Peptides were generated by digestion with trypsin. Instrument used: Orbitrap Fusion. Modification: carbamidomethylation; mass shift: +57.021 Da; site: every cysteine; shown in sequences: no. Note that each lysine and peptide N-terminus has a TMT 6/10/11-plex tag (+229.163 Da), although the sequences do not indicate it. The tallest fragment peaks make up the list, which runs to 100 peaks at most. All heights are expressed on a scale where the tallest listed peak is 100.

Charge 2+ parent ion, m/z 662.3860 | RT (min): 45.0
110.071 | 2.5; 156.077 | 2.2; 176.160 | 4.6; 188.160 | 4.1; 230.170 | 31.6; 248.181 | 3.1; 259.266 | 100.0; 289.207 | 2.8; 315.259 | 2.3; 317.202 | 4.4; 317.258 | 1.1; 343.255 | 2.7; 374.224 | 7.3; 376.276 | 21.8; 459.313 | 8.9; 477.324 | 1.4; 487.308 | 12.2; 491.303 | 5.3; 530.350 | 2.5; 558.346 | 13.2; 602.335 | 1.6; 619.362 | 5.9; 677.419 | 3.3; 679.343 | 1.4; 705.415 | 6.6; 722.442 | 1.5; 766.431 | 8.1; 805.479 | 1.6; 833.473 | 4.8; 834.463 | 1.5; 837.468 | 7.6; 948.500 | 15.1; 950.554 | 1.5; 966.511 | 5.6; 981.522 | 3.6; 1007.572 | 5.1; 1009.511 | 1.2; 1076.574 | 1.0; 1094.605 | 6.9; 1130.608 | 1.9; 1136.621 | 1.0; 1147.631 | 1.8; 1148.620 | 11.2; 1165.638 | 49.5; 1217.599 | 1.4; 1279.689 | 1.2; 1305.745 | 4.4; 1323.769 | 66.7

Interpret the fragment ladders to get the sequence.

A precursor at m/z 662.3860 with charge 2+ means a neutral mass of 1322.757 Da.

The y series is read from the C-terminus and starts from water plus a proton (19.018):
y1 376.276: +357.258 = K(+229.16)
y2 491.303: +115.027 = D
y3 619.362: +128.059 = Q
y4 766.431: +147.069 = F
y5 837.468: +71.037 = A
y6 950.554: +113.086 = L/I
y7 1007.572: +57.018 = G
Spacing between the final y ion and MH+: 316.19 = S with the terminal +229.16

The b-ion series, read from the N-terminus, with a start of 1.007 (one proton):
b1 317.202: +316.195 = S with the terminal +229.16
b2 374.224: +57.022 = G
b3 487.308: +113.084 = L/I
b4 558.346: +71.038 = A
b5 705.415: +147.069 = F
b6 833.473: +128.058 = Q
b7 948.500: +115.027 = D
Interval from the last b ion to the full peptide (MH+ less H2O): 357.25 = K(+229.16)

The assignment is SGLAFQDK, and calculation gives its mass as 1322.760 Da. Caveat: nothing in these steps tells L from I.

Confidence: very strong
Ion assignments:
precursor: 1323.769
cleaved tag: 230.170
y1: 376.276
b7: 948.500
b4: 558.346
b3: 487.308
a3: 459.313
y4: 766.431
y5: 837.468
b2: 374.224
b5: 705.415
y3: 619.362
y2: 491.303
y7: 1007.572
b6: 833.473
b1: 317.202
a5: 677.419
a1: 289.207
a4: 530.350
a6: 805.479
y3-NH3: 602.335
y6: 950.554